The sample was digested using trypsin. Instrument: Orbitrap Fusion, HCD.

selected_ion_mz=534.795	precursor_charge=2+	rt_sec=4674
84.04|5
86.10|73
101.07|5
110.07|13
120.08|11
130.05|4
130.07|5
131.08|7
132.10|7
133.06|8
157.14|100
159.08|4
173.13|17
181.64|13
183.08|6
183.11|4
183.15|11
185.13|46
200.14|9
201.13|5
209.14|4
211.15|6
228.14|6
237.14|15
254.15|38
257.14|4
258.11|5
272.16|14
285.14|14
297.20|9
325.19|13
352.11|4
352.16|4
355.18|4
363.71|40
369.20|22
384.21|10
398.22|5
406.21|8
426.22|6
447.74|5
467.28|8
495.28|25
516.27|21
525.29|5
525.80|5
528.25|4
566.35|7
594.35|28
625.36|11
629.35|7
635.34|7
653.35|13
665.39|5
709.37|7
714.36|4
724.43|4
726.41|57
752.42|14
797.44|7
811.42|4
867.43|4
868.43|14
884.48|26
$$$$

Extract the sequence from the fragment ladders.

Precursor m/z 534.795 at 2+ works out to 1067.575 Da neutral mass.

y series | from C-terminus | start H2O + H+ (19.018):
y1 133.06: +114.04 = N
y3 369.20: +236.14 = a gap consistent with H + V
y4 516.27: +147.07 = F
y5 629.35: +113.08 = L/I
y6 726.41: +97.06 = P
y7 797.44: +71.03 = A
y8 884.48: +87.04 = S
Subtracting the last y ion from MH+: 184.10 = a gap consistent with A + L/I, or P + S

From a start of one proton (1.007), the b ions read from the N-terminal end:
b2 185.13: +184.12 = a gap consistent with A + L/I
b3 272.16: +87.03 = S

Combined: (184.12 Da)SAPLF(236.14 Da)N. These steps give only the mass of each gap. L = Leu or Ile.

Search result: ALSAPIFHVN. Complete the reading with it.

184.12 Da is AL, whose residues add up to 184.121.
236.14 Da is HV, whose residues add up to 236.127.
Whole peptide: calculated 1067.576 Da, measured 1067.575.

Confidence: confident
Peak annotations: 133.06 = y1 | 369.20 = y3 | 516.27 = y4 | 629.35 = y5 | 726.41 = y6 | 363.71 = y6^2+ | 797.44 = y7 | 884.48 = y8 | 185.13 = b2 | 272.16 = b3 | 352.16 = y3-NH3 | 709.37 = y6-NH3 | 254.15 = b3-H2O | 325.19 = b4-H2O | 157.14 = a2 | 525.80 = parent-H2O^2+ | 131.08 = int SA-CO | 159.08 = int SA | 173.13 = int LS-CO | 183.15 = int PI-CO | 201.13 = int LS | 209.14 = int HV-CO | 211.15 = int PI | 237.14 = int HV | 285.14 = int FH | 384.21 = int FHV | 398.22 = int IFH | 495.28 = int PIFH | 594.35 = int PIFHV | 86.10 = immonium L/I | 110.07 = immonium H | 120.08 = immonium F